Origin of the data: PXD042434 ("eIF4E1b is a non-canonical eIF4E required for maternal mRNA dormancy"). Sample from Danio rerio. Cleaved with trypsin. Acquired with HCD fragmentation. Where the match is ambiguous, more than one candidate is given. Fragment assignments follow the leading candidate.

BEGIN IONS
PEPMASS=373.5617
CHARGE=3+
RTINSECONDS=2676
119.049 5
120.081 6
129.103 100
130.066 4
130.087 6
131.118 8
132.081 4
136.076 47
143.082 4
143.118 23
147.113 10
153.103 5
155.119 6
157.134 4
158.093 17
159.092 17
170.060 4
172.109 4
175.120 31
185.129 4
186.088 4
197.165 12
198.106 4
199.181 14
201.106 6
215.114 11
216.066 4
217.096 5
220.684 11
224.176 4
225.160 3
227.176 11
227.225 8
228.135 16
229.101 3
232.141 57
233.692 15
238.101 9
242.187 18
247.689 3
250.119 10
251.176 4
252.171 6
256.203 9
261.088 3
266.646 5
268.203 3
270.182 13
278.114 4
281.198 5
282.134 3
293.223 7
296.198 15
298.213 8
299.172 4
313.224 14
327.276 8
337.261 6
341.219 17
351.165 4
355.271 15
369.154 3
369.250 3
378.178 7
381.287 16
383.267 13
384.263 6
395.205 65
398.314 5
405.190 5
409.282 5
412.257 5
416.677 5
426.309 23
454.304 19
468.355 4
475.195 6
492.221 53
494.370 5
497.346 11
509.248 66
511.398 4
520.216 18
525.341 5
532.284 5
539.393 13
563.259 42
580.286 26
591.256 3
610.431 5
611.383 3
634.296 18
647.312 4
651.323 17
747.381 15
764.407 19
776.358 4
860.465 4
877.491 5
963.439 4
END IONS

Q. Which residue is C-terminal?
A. Arginine, symbol R.

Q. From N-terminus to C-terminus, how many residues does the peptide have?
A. Number of residues: 10.

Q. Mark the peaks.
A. {"175.120": "y(1)", "232.141": "y(2)", "395.205": "y(3)", "198.106": "y(3)^2", "509.248": "y(4)", "580.286": "y(5)", "651.323": "y(6)", "764.407": "y(7)", "877.491": "y(8)", "242.187": "b(2)", "355.271": "b(3)", "468.355": "b(4)", "539.393": "b(5)", "610.431": "b(6)", "158.093": "y(1)-NH3", "215.114": "y(2)-NH3", "378.178": "y(3)-NH3", "492.221": "y(4)-NH3", "563.259": "y(5)-NH3", "282.134": "y(5)-NH3^2", "634.296": "y(6)-NH3", "747.381": "y(7)-NH3", "860.465": "y(8)-NH3", "224.176": "b(2)-H2O", "225.160": "b(2)-NH3", "337.261": "b(3)-H2O", "327.276": "a(3)", "511.398": "a(5)", "143.082": "int AA", "157.134": "int LA-CO", "185.129": "int LA", "186.088": "int AN", "199.181": "int IL-CO", "227.176": "int IL", "250.119": "int NY-CO", "278.114": "int NY", "298.213": "int ILA", "369.250": "int ILAA", "426.309": "int KILA", "136.076": "immonium Y"}

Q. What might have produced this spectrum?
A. IKILAANYGR (highly likely, 85%); else IKIIAANYGR (less likely, 10%)
Mass alone cannot separate the I and L versions.

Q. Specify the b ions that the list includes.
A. b2, b3, b4, b5 and b6.

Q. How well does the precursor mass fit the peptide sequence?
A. The calculated m/z is 373.5609, so the error is +2.2 ppm.

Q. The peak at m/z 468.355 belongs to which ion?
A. m/z 468.355 corresponds to b(4), i.e. the first 4 residues (IKIL), charge 1+.